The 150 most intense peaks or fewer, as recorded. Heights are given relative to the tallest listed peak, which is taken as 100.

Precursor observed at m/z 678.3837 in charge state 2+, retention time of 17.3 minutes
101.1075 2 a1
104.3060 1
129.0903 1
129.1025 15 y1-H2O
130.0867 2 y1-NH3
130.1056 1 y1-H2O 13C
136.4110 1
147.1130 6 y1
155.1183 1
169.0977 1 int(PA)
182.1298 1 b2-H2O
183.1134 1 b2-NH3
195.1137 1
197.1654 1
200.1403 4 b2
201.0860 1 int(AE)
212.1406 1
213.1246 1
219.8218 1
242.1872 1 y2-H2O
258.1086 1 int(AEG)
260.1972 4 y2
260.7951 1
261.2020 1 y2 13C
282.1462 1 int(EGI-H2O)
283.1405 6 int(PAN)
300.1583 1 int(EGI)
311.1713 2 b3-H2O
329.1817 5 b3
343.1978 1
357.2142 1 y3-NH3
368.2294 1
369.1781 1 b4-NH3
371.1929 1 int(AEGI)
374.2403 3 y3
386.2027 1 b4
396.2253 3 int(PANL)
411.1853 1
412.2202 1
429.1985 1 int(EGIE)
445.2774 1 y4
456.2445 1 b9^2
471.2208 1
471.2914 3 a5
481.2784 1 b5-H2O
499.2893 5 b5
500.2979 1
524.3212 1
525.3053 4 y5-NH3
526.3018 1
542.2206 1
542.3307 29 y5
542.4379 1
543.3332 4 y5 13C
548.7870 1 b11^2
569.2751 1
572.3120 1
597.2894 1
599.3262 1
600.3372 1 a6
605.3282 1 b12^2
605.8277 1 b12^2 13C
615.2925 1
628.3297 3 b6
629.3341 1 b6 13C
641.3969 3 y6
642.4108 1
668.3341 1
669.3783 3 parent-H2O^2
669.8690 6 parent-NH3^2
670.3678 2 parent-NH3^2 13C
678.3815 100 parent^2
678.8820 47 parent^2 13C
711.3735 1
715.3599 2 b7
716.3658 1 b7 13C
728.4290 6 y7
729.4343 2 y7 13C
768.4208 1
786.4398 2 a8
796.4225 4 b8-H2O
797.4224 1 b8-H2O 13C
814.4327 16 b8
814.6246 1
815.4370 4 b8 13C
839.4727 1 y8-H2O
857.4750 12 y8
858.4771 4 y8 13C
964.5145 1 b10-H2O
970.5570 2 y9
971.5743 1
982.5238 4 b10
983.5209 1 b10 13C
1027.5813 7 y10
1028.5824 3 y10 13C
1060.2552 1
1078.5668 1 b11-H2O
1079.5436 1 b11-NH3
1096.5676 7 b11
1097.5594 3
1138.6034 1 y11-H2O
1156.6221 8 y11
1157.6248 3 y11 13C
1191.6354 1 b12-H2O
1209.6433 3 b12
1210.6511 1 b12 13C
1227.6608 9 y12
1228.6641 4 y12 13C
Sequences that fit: {"KAEGIESVPANLK": "99%"}
Elemental formula: C59H102N16O20
Mass error: +5.3 ppm
Cleavages seen: 12 of 12
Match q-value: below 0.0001
Source protein: Glutamine synthetase (glnA, O59648)
Measured neutral mass: 1354.753 Da
Order not fixed by the main ion series: none

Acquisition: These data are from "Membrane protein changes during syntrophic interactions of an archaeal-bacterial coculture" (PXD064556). Species listed for the study: Nitratidesulfovibrio vulgaris str. Hildenborough and Methanococcus maripaludis S2. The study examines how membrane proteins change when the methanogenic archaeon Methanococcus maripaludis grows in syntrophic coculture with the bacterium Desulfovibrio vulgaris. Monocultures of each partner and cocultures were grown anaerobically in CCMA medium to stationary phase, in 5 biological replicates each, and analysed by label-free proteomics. Recorded for this sample: treatment: monoculture; material: whole cells; medium: CCMA medium, anaerobic, 37 °C; time: stationary phase. Protease used: trypsin. Acquisition details: instrument Orbitrap Exploris 480, fragmentation HCD.